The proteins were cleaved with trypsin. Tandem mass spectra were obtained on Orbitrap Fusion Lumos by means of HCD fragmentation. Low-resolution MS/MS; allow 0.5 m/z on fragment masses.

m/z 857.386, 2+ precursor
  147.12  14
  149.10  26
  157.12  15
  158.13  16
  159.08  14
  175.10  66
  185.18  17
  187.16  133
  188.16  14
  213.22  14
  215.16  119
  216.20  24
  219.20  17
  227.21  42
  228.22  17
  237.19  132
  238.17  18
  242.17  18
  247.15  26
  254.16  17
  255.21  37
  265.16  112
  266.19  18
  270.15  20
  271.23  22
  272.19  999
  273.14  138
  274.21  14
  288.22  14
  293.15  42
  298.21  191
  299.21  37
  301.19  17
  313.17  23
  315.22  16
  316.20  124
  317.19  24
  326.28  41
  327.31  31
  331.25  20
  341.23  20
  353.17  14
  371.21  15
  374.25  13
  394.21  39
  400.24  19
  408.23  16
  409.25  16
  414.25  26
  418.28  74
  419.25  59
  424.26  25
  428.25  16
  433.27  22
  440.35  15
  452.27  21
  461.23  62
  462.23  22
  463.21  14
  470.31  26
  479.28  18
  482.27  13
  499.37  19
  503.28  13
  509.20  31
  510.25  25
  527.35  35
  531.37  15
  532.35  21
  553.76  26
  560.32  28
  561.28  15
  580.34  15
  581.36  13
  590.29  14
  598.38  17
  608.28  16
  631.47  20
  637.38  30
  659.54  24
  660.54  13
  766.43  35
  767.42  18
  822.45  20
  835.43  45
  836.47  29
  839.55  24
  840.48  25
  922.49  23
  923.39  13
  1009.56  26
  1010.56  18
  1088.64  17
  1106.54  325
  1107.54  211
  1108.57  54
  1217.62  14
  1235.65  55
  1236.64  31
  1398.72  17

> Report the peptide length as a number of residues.
It contains 15 residues.

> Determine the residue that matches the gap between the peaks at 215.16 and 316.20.
The residue matching the gap of 101.04 is threonine (T), residue mass 101.05.

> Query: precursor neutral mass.
The value is 1712.757 Da, the product of (m/z − 1.00728) and 2.

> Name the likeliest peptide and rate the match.
DVTYEPSGVESYDPR
Match confidence: confident

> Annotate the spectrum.
175.10 = y1+, 187.16 = a2+, 215.16 = b2+, 255.21 = y2-NH3+, 272.19 = y2+, 298.21 = b3-H2O+, 316.20 = b3+, 433.27 = y7++, 461.23 = b4-H2O+, 462.23 = b4-H2O+ isotope, 532.35 = y4-H2O+, 553.76 = y10++, 637.38 = y5+, 766.43 = y6+, 767.42 = y6+ isotope, 922.49 = y8+, 923.39 = y8+ isotope, 1009.56 = y9+, 1010.56 = y9+ isotope, 1106.54 = y10+, 1107.54 = y10+ isotope, 1235.65 = y11+, 1236.64 = y11+ isotope

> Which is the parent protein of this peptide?
Acetyl-CoA carboxylase, putative (Tb08.10K10.720, Q57YR7), residues 1780 to 1794.

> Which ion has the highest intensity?
m/z 272.19 is identified as y2+, representing the last 2 residues (PR), charge 1+.